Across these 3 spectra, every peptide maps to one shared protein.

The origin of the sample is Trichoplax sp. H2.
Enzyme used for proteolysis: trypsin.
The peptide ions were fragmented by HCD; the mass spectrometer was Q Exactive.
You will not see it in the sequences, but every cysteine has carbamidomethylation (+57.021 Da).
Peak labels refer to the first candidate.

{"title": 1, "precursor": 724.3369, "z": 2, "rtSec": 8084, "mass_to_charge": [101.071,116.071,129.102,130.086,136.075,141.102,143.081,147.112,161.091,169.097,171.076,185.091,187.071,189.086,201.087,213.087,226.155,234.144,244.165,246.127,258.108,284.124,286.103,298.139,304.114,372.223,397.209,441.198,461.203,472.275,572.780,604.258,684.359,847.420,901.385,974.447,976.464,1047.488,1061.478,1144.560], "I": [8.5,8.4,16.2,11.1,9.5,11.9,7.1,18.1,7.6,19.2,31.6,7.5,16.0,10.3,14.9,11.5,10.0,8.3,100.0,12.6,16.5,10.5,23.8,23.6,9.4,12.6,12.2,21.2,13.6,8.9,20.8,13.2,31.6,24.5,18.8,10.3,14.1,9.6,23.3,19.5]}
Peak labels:
y1: 147.112
y2: 244.165
y4: 472.275
y6: 684.359
y7: 847.420
y8: 976.464
y9: 1047.488
y10: 1144.560
y10++: 572.780
b2: 189.086
b3: 304.114
y1-H2O: 129.102
y1-NH3: 130.086
y2-H2O: 226.155
b2-H2O: 171.076
b3-H2O: 286.103
a2: 161.091
internal PA-CO: 141.102
internal PA: 169.097
internal DP-CO: 185.091
internal AE: 201.087
internal DP: 213.087
internal DPA: 284.124
internal PAE: 298.139
internal PDID: 441.198
internal PAEY: 461.203
imm(Y): 136.075
Best candidate: STDPAEYPDIDPK
Assignment confidence: highly likely

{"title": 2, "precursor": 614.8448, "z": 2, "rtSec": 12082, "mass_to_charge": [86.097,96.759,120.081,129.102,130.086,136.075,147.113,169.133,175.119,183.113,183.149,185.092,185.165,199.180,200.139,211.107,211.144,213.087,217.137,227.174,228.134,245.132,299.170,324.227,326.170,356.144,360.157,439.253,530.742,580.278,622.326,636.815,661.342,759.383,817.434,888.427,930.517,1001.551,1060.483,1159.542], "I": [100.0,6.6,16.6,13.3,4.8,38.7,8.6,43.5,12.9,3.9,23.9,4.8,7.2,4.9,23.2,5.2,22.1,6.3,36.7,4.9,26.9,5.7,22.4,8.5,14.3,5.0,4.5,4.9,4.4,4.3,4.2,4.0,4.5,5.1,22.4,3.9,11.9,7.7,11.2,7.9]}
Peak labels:
y1: 175.119
y5: 661.342
y7: 817.434
y8: 930.517
y9: 1001.551
b2: 228.134
b3: 299.170
b2-NH3: 211.107
a2: 200.139
imm(L/I): 86.097
Best candidate: NLAIGVNCLVR
Assignment confidence: almost certain

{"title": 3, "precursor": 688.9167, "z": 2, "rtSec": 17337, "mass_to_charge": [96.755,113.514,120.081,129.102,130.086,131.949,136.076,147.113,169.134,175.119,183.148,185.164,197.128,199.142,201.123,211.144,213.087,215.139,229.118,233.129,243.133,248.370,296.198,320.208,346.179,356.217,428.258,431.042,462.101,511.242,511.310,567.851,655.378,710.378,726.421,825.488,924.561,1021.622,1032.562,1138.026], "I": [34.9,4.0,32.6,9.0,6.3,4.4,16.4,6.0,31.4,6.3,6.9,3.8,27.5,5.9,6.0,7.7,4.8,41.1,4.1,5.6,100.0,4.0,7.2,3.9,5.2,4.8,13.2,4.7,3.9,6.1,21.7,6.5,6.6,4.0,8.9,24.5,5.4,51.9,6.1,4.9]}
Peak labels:
y1: 175.119
y4: 428.258
y7: 726.421
y8: 825.488
y9: 924.561
y10++: 511.310
y11++: 567.851
b2: 243.133
b3: 356.217
a2: 215.139
internal PV-CO: 169.134
internal IP-CO: 183.148
internal PV: 197.128
internal VV: 199.142
internal IP: 211.144
internal PVV: 296.198
Best candidate: LEIPVVANLPVGR
Assignment confidence: almost certain

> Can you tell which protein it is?
Glucose-methanol-choline oxidoreductase N-terminal domain-containing protein (TRIADDRAFT_53208, B3RNL5, Trichoplax adhaerens).

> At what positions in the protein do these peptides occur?
NLAIGVNCLVR (211-221), LEIPVVANLPVGR (277-289), STDPAEYPDIDPK (419-431).

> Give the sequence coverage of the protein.
Sequence coverage is 7% (37 of 556 residues).